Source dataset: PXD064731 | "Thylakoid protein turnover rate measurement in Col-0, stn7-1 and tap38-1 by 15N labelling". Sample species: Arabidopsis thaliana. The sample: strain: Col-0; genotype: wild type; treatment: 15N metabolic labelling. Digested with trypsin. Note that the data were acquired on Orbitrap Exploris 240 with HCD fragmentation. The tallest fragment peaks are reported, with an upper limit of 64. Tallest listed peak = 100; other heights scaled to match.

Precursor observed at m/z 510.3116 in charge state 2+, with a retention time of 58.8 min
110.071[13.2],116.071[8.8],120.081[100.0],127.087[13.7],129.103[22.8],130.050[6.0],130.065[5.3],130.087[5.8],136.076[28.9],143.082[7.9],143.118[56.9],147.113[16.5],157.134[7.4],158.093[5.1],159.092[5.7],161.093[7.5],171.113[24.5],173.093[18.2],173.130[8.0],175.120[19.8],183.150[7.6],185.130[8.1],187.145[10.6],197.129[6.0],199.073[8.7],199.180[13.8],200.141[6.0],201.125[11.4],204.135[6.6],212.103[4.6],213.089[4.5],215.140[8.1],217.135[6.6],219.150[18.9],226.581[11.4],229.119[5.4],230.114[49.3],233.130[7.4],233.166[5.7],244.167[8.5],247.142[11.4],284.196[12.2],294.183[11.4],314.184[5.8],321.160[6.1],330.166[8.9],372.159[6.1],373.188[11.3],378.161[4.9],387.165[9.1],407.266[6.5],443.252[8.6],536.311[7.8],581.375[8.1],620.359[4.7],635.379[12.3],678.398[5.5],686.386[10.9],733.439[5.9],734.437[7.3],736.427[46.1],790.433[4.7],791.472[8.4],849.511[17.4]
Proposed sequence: GLITVELFK 0.99
Modifications: none
Chemical formula: C49H82N10O13
Precursor mass error: +2.3 ppm
Share of listed intensity explained: 43%
Cleavages seen: 7 of 8
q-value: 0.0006
Neutral mass: 1018.609 Da
Order not shown by the fragments: G1-L2
Marked peaks: y1 at 147.113 | y2 at 294.183 | y3 at 407.266 | y4 at 536.311 | y5 at 635.379 | y6 at 736.427 | y7 at 849.511 | b2 at 171.113 | b3 at 284.196 | y1-H2O at 129.103 | y1-NH3 at 130.087 | a2 at 143.118 | int(TVE) at 330.166 | int(ITVE) at 443.252 | imm F at 120.081